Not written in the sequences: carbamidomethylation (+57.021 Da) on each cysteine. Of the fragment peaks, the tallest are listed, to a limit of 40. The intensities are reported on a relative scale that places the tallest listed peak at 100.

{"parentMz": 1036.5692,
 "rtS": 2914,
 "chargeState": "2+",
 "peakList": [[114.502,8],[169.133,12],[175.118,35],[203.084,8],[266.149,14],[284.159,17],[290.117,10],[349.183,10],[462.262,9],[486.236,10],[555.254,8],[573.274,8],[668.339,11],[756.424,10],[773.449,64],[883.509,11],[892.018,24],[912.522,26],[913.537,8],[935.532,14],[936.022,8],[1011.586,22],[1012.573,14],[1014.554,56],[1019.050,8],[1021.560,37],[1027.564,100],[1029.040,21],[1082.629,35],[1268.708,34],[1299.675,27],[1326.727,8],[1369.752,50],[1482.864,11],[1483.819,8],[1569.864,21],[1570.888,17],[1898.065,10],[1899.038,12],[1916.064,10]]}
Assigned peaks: 175.12 is y1 +R, 349.18 is y3 +SS, 462.26 is y4 +L, 773.45 is y7 +PLT, 892.02 is y16++, 935.53 is y17++ +S, 203.08 is b2 +MA, 290.12 is b3 +S, 486.24 is b5 +PV, 573.27 is b6 +S, 1299.68 is b12, 756.42 is y7-NH3, 912.52 is y8-NH3, 1011.59 is y9-NH3, 1082.63 is y10-NH3, 1268.71 is y11-NH3, 1369.75 is y12-NH3, 1482.86 is y13-NH3, 1569.86 is y14-NH3, 883.51 is y16-NH3++, 555.25 is b6-H2O, 668.34 is b7-H2O, 1027.56 is precursor-H2O++, 266.15 is internal-SPV-H2O, 284.16 is internal-SPV
Peptide matches:
- MASPVSITWAVRPLTLSSR - very likely
Modified residues: none | Precursor error: -0.5 ppm | Taxon: Homo sapiens | Order taken from the database: M1-A2, P4-V5, I7-R12, P13-T15

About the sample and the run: The sample derives from Homo sapiens. Peptides were produced with trypsin as the protease. Fragmentation used: HCD.